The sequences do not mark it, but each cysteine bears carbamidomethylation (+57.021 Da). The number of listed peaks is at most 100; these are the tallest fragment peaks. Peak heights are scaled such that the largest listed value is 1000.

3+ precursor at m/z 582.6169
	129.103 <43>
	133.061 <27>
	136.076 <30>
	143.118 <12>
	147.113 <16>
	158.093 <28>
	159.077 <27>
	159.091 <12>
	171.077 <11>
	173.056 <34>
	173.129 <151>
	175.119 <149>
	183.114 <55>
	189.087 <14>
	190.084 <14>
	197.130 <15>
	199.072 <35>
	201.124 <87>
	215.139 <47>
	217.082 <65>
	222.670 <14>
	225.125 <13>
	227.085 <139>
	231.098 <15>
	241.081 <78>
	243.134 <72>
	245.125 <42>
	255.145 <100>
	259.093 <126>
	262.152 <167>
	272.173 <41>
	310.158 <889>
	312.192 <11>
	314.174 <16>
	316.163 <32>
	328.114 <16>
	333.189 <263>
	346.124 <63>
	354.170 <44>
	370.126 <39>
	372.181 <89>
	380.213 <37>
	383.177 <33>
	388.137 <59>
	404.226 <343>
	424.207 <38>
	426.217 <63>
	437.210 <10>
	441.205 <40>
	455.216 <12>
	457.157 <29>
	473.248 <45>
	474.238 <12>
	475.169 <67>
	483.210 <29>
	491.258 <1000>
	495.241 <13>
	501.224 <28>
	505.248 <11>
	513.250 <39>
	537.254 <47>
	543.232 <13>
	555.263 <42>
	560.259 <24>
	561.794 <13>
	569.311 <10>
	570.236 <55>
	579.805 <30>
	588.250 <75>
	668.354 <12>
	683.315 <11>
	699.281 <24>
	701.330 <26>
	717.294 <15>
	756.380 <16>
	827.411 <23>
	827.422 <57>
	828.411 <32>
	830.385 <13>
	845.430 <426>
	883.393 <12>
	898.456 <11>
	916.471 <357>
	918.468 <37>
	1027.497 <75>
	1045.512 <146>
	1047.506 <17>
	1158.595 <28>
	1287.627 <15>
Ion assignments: y1 at 175.119; y2 at 262.152; y3 at 333.189; y4 at 404.226; y5 at 491.258; y6 at 845.430; y7 at 916.471; y8 at 1045.512; y9 at 1158.595; y9²⁺ at 579.805; y10 at 1287.627; b2 at 201.124; b5 at 588.250; b6 at 701.330; b7 at 830.385; y1-NH3 at 158.093; y2-NH3 at 245.125; y3-NH3 at 316.163; y5-H2O at 473.248; y6-H2O at 827.422; y6-NH3 at 828.411; y7-H2O at 898.456; y8-H2O at 1027.497; b2-H2O at 183.114; b5-H2O at 570.236; a2 at 173.129; a5 at 560.259; internal-SA at 159.077; internal-SE-CO at 189.087; internal-SE-H2O at 199.072; internal-EL-CO at 215.139; internal-SE at 217.082; internal-EL-H2O at 225.125; internal-EE-CO at 231.098; internal-EE-H2O at 241.081; internal-EL at 243.134; internal-EE at 259.093; internal-LEA at 314.174; internal-SEE-H2O at 328.114; internal-SEE at 346.124; internal-EEE-H2O at 370.126; internal-EEE at 388.137; internal-AK(+226.08) at 426.217; internal-SEEE at 475.169; internal-AK(+226.08)S-H2O at 495.241; internal-EEEL at 501.224; internal-AK(+226.08)S at 513.250; internal-EAK(+226.08)-H2O at 537.254; internal-EAK(+226.08) at 555.263
Peptide call: LSEEELEAK(+226.08)SAASR, probability 0.90
Formula: C72H120N20O28S | Calculated mass: 1744.8302 Da | Precursor mass error: -0.7 ppm | Backbone bonds with an ion: 11 of 13 | Source protein: Glutathione S-transferase (SMACR_04477, A0A8S9A1Q6) | Neutral mass: 1744.829 Da | Stretches of unproven order: L1-S2

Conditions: Species sampled: Sordaria macrospora. Sample conditions: material: mycelium; medium: Sordaria Westergaard's medium with 50 nM biotin and 40 mg/L arginine; time: 4 days growth; treatment: biotin boost 10 µM, 30 min; extract: biotin affinity purification (Strep-Tactin). Enzyme used for proteolysis: trypsin. What were the spectra measured on? Q Exactive HF. Fragment m/z values are singly charged equivalents where a charge could be assigned, and as recorded otherwise.